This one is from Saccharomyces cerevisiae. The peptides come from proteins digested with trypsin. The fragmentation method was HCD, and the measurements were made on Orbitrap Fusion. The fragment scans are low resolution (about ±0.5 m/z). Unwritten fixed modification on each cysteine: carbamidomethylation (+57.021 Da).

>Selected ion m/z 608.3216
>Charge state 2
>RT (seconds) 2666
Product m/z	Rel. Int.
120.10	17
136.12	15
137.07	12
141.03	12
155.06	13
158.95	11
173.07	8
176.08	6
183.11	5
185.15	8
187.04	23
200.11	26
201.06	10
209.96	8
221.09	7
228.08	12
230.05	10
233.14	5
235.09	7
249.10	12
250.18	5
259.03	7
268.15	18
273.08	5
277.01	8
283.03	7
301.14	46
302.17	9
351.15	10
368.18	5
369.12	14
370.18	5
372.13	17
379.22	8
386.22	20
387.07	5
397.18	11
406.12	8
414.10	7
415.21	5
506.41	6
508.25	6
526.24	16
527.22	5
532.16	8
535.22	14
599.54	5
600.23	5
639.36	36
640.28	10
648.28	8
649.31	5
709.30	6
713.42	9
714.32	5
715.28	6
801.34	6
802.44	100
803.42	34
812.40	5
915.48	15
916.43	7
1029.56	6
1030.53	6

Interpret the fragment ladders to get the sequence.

Precursor: m/z 608.3216; charge: 2+; neutral mass: 1214.629 Da.

Reading from the C-terminal end, the y series starts at water plus a proton (19.018):
y ion 155.06: +136.04 = residues left unassigned
y ion 268.15: +113.09 = L/I
y ion 526.24: +258.09 = perhaps E + E
y ion 639.36: +113.12 = L/I
y ion 802.44: +163.08 = Y
y ion 915.48: +113.04 = L/I
y ion 1029.56: +114.08 = N
Subtracting the last y ion from MH+: 186.08 = maybe W, or A + D, or E + G, or S + V; order not shown

With a proton (1.007) as the starting point, the b ladder from the N-terminus reads:
b ion 187.04: +186.03 = maybe W, or A + D, or E + G, or S + V; order not shown
b ion 301.14: +114.10 = N
b ion 414.10: +112.96 = L/I

These singly charged ions give only part of the sequence: [186.03 Da]NLYL[258.09 Da]L[136.04 Da]. L = Leu or Ile.

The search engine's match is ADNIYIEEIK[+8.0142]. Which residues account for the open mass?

AD accounts for the 186.03 gap (calc. 186.064).
EE accounts for the 258.09 gap (calc. 258.085).
K[+8.0142] accounts for the 136.04 gap (calc. 136.109).
Whole peptide: calculated 1214.627 Da, measured 1214.629.

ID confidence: 99%
Annotation: y1 155.06 | y2 268.15 | y4 526.24 | y5 639.36 | y6 802.44 | y7 915.48 | y8 1029.56 | b2 187.04 | b3 301.14 | b4 414.10 | y3-H2O 379.22 | y4-H2O 508.25 | b3-H2O 283.03 | b7-H2O 801.34 | a2 158.95 | a3 273.08 | a4 386.22 | y3 or b4-NH3 397.18 | Imm-Y 136.12 | y4 M+1 527.22 | y5 M+1 640.28 | y6 M+1 803.42 | y7 M+1 916.43